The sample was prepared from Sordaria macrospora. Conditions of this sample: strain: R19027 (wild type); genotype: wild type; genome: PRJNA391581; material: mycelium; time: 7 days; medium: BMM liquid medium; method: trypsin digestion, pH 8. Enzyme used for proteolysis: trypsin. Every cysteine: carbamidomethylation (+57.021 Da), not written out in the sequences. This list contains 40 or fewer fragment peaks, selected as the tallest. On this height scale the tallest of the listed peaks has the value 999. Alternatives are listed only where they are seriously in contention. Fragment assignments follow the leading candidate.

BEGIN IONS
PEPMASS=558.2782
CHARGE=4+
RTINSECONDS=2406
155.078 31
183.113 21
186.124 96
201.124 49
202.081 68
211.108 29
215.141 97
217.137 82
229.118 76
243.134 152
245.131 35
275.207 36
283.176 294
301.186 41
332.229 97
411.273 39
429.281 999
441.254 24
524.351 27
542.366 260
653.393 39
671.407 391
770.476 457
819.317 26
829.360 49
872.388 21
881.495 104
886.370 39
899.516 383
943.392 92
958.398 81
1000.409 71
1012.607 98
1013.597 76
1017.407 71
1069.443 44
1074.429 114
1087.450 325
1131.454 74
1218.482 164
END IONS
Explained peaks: y2 275.207, y3 332.229, y4 429.281, y4++ 215.141, y5 542.366, y6 671.407, y7 770.476, y8 899.516, y9 1012.607, b3 202.081, b9 829.360, b10 958.398, b11 1087.450, b12 1218.482, y4-H2O 411.273, y6-H2O 653.393, y8-H2O 881.495, y8-H2O++ 441.254, b11-H2O 1069.443, int(GK) 186.124, int(EV-CO) 201.124, int(EV-H2O) 211.108, int(ML-CO) 217.137, int(EV) 229.118, int(LE) 243.134, int(ML) 245.131, int(PGK) 283.176
Top hit: SGGPTGKEDEEMLEVELPGKK
Posterior probability: 0.99
Could also be: n/a
Molecular formula: C94H156N24O36S
Theoretical neutral mass: 2229.0835 Da
Bond coverage: 12 of 20
Precursor neutral mass: 2229.084 Da
Order not fixed by the main ion series: S1-G3, P4-D9